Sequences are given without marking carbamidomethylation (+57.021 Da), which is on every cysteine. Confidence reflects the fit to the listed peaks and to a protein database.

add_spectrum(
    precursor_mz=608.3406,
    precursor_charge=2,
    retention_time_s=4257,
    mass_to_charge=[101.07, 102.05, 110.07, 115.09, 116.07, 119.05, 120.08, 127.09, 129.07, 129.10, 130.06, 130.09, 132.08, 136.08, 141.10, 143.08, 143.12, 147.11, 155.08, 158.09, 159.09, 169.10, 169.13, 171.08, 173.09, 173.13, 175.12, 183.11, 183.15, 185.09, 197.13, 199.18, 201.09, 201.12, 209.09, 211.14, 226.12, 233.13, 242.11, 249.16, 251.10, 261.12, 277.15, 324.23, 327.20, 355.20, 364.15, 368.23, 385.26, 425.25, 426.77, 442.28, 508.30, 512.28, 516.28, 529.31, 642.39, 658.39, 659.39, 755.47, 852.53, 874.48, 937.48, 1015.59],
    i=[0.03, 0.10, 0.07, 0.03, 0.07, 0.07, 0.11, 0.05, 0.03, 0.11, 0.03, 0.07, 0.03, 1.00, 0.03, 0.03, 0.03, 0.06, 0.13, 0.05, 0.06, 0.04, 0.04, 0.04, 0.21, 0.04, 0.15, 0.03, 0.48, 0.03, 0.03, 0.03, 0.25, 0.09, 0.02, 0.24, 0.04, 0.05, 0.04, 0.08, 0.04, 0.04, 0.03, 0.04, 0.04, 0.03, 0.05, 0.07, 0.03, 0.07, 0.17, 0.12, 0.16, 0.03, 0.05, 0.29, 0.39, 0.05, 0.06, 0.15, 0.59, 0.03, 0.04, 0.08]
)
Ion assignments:
- 175.12: y1
- 385.26: y3
- 442.28: y4
- 529.31: y5
- 642.39: y6
- 755.47: y7
- 852.53: y8
- 426.77: y8^2+
- 1015.59: y9
- 508.30: y9^2+
- 201.09: b2
- 364.15: b3
- 158.09: y1-NH3
- 368.23: y3-NH3
- 425.25: y4-NH3
- 512.28: y5-NH3
- 173.09: a2
- 127.09: int(GP-CO)
- 155.08: int(GP)
- 173.13: int(LS-CO)
- 183.11: int(LS-H2O)
- 183.15: int(PI-CO)
- 201.12: int(LS)
- 211.14: int(PI)
- 233.13: int(YP-CO)
- 242.11: int(SGP)
- 261.12: int(YP)
- 324.23: int(PIL)
- 355.20: int(LSGP)
- 102.05: E immonium
- 136.08: Y immonium
Best hit: AEYPILSGPIR (high, 99%)
Mods: none
Chemical formula: C56H90N14O16
Backbone bonds with an ion: 8 of 10
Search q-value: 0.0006
Protein: Actin-interacting protein 1 (Bm13695, A0A0K0IYL8)
Location: 100-110
Organism: Brugia malayi
Observed mass: 1214.667 Da

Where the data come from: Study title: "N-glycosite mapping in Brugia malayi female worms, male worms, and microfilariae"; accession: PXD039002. This sample is of Brugia malayi origin. Experimental condition: material: microfilariae; time: microfilariae; treatment: PNGase F deglycosylation in 18O water; extract: total tryptic peptides (no enrichment). Digestion: trypsin. Peptides were fragmented with HCD and the spectra were recorded on Q Exactive.